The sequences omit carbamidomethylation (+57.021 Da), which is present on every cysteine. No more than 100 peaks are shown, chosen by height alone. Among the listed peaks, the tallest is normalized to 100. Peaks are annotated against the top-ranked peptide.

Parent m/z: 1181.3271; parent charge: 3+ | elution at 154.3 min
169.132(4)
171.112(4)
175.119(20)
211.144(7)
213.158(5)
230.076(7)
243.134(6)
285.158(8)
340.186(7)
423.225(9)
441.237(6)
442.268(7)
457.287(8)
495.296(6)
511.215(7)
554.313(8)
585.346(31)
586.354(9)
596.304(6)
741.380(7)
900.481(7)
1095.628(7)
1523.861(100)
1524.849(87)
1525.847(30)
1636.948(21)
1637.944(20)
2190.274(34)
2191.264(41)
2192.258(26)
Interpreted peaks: y1 +R 175.119, y4 +PGK 457.287, y6 +GA 585.346, y9 +SID 900.481, y15 1523.861, y16 +L 1636.948, y21 2190.274, y21++ 1095.628, b2 +LE 243.134, b8 741.380, internal VA 171.112, internal PL 211.144, internal VI 213.158, internal DGG 230.076, internal GGVA 285.158, internal PLE 340.186, internal PLET 441.237, y6 isotope 586.354, y16 isotope 1637.944, y21 isotope 2191.264, y21 2nd isotope 2192.258
Rank 1: LEDGGVAVAGATVIVPLETLLPAQLTISIDGAPGKR (prob. 90%)
Mods: none
Chemical formula: C158H269N41O50
Calculated mass: 3540.9767 Da
Matched intensity: 70%
Cleavages seen: 9 of 35
Protein: Invasion associated family protein (SPO1933, Q5LS37)
Protein's organism: Ruegeria pomeroyi
Measured neutral mass: 3540.959 Da
Order not shown by the fragments: L1-E2, D3-V8, A9-V15, P16-L20, P22-I27, S28-D30, G31-A32, P33-K35

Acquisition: Species listed for the study: Alteromonas macleodii and Ruegeria pomeroyi DSS-3. The sample: strain: DSS-3; material: cells; medium: acetate. Digestion protease: trypsin. Data were collected on Orbitrap Fusion.